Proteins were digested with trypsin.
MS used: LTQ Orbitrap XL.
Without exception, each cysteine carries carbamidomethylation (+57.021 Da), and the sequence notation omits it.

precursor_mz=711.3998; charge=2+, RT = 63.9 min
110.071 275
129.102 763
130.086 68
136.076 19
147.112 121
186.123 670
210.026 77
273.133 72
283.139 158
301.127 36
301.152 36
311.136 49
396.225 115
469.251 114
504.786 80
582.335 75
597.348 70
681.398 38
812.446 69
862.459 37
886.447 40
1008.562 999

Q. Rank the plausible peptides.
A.
1. LDGKPVMVIGHQK | 99%

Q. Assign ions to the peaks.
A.
immonium H: 110.07
y1-H2O: 129.10
y1-NH3: 130.09
y1: 147.11
internal-GK: 186.12
internal-DGK: 301.15
b4-H2O: 396.23
y4: 469.25
y9²⁺: 504.79
y5: 582.34
y11²⁺: 597.35
y6: 681.40
y7: 812.45
y9: 1008.56